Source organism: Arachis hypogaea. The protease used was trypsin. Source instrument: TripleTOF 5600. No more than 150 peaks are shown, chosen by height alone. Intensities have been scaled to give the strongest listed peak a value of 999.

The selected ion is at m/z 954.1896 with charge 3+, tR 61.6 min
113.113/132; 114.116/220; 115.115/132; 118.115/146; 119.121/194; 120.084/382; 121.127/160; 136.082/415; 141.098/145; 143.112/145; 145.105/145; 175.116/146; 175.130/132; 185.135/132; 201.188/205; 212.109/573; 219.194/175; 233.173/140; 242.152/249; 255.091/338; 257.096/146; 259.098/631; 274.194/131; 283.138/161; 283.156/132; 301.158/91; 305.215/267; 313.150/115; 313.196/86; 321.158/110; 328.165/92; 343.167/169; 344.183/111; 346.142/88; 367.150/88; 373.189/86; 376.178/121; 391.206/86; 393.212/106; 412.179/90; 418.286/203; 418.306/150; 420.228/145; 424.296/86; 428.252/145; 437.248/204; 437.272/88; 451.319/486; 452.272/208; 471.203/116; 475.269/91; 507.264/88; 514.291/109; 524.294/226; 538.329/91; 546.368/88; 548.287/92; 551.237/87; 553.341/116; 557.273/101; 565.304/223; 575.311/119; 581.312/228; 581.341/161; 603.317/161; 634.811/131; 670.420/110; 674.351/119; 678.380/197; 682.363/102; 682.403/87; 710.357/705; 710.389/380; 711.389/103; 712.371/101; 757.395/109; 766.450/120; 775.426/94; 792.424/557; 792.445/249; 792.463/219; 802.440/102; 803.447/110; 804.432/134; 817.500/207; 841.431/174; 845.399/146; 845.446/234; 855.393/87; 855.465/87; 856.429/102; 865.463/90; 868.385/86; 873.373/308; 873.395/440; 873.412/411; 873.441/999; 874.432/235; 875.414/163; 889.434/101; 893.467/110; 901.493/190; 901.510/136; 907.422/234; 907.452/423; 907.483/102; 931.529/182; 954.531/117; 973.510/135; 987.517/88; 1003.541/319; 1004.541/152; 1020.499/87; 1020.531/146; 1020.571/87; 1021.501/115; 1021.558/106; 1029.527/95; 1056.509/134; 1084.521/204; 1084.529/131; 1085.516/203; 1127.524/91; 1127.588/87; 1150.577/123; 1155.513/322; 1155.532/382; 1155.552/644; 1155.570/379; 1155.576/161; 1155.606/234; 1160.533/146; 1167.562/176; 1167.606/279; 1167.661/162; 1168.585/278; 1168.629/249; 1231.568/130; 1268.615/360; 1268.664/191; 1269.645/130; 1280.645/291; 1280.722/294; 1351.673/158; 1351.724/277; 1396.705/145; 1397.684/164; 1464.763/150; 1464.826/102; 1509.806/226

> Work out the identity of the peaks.
175.116 = y1 | 437.248 = y3 | 565.304 = y4 | 283.156 = y4²⁺ | 678.380 = y5 | 792.445 = y6 | 907.452 = y7 | 1020.531 = y8 | 1167.606 = y9 | 1280.722 = y10 | 1351.724 = y11 | 1464.826 = y12 | 452.272 = b1 | 581.312 = b2 | 710.357 = b3 | 873.441 = b4 | 1084.529 = b6 | 1155.570 = b7 | 1268.664 = b8 | 1396.705 = b9 | 1509.806 = b10 | 420.228 = y3-NH3 | 548.287 = y4-NH3 | 889.434 = y7-H2O | 1150.577 = y9-NH3 | 575.311 = y9-H2O²⁺ | 682.363 = a3 | 283.138 = internal PNA | 113.113 = reporter ion | 114.116 = reporter ion | 115.115 = reporter ion | 118.115 = reporter ion | 119.121 = reporter ion

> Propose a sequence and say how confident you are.
(+304.21)-FEEYPNALQIALFLDNLQYVR
Confidence: very high